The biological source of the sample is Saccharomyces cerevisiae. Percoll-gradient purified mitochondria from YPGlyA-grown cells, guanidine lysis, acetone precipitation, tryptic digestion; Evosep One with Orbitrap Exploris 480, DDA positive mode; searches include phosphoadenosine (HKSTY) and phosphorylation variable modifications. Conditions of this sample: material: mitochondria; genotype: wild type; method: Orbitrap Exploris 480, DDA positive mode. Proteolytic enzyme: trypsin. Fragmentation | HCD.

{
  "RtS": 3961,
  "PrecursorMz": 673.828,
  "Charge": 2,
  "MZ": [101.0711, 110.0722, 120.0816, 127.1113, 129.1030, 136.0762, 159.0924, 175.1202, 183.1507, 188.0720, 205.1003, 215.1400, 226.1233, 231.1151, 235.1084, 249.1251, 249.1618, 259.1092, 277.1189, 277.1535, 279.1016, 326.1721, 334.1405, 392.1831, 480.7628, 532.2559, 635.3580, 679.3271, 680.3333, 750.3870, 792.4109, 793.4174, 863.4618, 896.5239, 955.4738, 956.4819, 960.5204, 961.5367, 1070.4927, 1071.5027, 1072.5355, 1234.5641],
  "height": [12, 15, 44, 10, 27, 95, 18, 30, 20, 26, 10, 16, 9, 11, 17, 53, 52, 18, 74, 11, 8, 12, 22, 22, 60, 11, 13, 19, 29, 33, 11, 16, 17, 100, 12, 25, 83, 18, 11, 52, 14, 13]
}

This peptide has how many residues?
Its length is 10 residues.

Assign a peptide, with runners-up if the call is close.
1. IYDYIFPMER 99%

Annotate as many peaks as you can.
[(175.1202, "y1 +R"), (532.2559, "y4 +PME"), (679.3271, "y5 +F"), (792.4109, "y6 +I"), (955.4738, "y7 +Y"), (1070.4927, "y8 +D"), (277.1535, "b2 +IY"), (392.1831, "b3 +D"), (249.1618, "a2"), (120.0816, "imm(F)"), (136.0762, "imm(Y)")]

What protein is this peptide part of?
Ribonuclease P protein component, mitochondrial (RPM2, Q02773), residues 498 to 507.

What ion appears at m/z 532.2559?
What appears at m/z 532.2559 is y4, namely the last 4 residues (PMER), charge 1+.

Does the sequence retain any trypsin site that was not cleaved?
Zero missed sites.